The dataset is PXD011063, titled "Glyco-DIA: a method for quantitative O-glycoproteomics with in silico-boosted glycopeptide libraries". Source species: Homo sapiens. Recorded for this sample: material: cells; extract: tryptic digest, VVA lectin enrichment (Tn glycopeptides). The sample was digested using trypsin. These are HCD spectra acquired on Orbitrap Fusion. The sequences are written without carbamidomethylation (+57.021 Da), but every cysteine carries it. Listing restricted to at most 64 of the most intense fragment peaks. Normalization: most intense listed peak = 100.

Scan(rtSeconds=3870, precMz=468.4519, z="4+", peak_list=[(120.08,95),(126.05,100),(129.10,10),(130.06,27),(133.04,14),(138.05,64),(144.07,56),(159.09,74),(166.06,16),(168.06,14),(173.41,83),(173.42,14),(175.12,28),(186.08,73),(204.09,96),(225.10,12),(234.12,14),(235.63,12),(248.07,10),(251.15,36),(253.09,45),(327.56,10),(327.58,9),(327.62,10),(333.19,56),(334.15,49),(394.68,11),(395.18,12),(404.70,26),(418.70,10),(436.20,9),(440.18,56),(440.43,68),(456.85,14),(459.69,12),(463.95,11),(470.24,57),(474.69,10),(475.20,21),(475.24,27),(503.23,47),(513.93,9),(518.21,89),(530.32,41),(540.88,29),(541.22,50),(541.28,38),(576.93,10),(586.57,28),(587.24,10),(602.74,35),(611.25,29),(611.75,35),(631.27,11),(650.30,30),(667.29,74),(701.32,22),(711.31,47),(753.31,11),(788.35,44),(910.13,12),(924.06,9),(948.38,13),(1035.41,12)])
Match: LHDHFWSCSCAHSAR [99%]
Modified residues: only the fixed ones
Molecular formula: C79H111N27O23S2
Calculated monoisotopic mass: 1869.7788 Da
Precursor mass error: -0.1 ppm
Backbone bonds with an ion: 13 of 14
From protein: Insulin-induced gene 1 protein (INSIG1, O15503)
Position in protein: 4-18
Protein's organism: Homo sapiens
Order not fixed by the main ion series: S13-A14
Marked peaks: 175.12 is y1+, 333.19 is y3+, 470.24 is y4+, 235.63 is y4++, 541.28 is y5+, 701.32 is y6+, 788.35 is y7+, 394.68 is y7++, 948.38 is y8+, 474.69 is y8++, 1035.41 is y9+, 518.21 is y9++, 611.25 is y10++, 456.85 is y11+++, 753.31 is y12++, 540.88 is y13+++, 586.57 is y14+++, 440.18 is y14++++, 251.15 is b2+, 503.23 is b4+, 650.30 is b5+, 418.70 is b6++, 602.74 is y10-NH3++, 475.24 is a4+, 463.95 is precursor-H2O++++, 120.08 is imm(F), 133.04 is imm(C(cam)), 159.09 is imm(W), 440.43 is y14++++ M+1, 541.22 is y13+++ M+1, 611.75 is y10++ M+1